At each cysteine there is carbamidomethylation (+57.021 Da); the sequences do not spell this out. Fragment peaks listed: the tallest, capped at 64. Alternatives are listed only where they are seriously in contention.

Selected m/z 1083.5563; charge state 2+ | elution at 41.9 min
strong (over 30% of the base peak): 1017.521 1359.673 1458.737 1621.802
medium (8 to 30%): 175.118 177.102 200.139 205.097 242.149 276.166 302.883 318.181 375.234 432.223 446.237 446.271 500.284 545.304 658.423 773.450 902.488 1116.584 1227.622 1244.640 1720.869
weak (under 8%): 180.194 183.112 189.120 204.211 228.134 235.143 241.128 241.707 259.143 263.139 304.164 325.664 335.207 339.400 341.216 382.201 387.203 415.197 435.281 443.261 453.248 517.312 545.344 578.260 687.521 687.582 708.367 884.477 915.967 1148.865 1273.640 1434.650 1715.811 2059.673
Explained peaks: 175.12 y1 +R; 276.17 y2 +T; 375.23 y3 +V; 446.27 y4 +A; 545.34 y5 +V; 658.42 y6 +I; 773.45 y7 +D; 902.49 y8 +E; 1017.52 y9 +D; 1116.58 y10 +V; 1244.64 y11 +Q; 1359.67 y12 +D; 1458.74 y13 +V; 205.10 b2 +GF; 318.18 b3 +I; 446.24 b4 +Q; 545.30 b5 +V; 708.37 b6 +Y; 259.14 y2-NH3; 884.48 y8-H2O; 1227.62 y11-NH3; 915.97 y16-H2O 2+; 177.10 a2; 517.31 a5; 200.14 internal QV-CO; 228.13 internal QV; 235.14 internal VY-CO; 242.15 internal IQ; 263.14 internal VY; 341.22 internal IQV
Putative peptide: GFIQVYVDQVDEDIVAVTR
Probability: 99%
Modified residues: none; Theoretical neutral mass: 2165.1004 Da; Bonds covered: 17 of 18; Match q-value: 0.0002; Taxon: Mus musculus; Observed mass: 2165.098 Da; Order taken from the database: G1-F2

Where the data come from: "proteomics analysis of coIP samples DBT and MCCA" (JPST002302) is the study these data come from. Sample from Mus musculus. Recorded for this sample: genotype: wild type; treatment: anti-MCCA antibody pull-down. Protease: trypsin. Spectra were acquired by HCD fragmentation; the instrument was Q Exactive.